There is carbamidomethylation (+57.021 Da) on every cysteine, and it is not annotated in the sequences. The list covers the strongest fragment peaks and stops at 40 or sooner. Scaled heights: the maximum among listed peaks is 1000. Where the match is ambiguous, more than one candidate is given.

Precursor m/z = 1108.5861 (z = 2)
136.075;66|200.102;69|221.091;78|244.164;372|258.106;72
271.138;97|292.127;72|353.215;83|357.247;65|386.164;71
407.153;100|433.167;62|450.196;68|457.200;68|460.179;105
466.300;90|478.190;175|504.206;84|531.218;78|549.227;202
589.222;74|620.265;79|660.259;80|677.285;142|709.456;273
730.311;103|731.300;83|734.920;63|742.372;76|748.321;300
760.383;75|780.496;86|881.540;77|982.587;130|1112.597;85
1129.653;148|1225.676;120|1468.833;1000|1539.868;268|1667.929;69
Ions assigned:
244.16,y2+
357.25,y3+
709.46,y7+
780.50,y8+
881.54,y9+
982.59,y10+
1129.65,y11+
1468.83,y14+
734.92,y14++
1539.87,y15+
1667.93,y16+
221.09,b2+
292.13,b3+
407.15,b4+
478.19,b5+
549.23,b6+
677.29,b7+
748.32,b8+
460.18,b5-H2O+
531.22,b6-H2O+
660.26,b7-NH3+
730.31,b8-H2O+
731.30,b8-NH3+
450.20,a5+
200.10,int. AQ
258.11,int. ADA
271.14,int. AAQ
353.22,int. APAL
386.16,int. DAAQ
466.30,int. PALAI
136.08,imm(Y)
Suggested sequence: GYADAAQAPELFTTAPALAIPK 0.99
Modified residues: none
Formula: C102H158N24O31
Calculated monoisotopic mass: 2215.1525 Da
Share of listed intensity explained: 87%
Cleavages seen: 14 of 21
Residues whose order the peaks leave open: G1-Y2, P9-L11, P16-A19, P21-K22

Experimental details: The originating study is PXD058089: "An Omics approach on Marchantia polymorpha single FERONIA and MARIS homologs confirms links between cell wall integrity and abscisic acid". Species: Marchantia polymorpha. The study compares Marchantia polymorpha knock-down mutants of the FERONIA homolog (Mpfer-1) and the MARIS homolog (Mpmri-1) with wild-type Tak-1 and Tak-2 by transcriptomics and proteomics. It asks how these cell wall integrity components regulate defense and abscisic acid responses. Sample conditions: run type: fraction series; material: thallus with rhizoids; pooled conditions: Tak-1, Tak-2, Mpfer-1, Mpmri-1; extract: strong cation exchange fractionation; fraction: SCX fraction 5. Enzymatic digestion was performed using trypsin. For these measurements the instrument was Q Exactive Plus and fragmentation was done by HCD.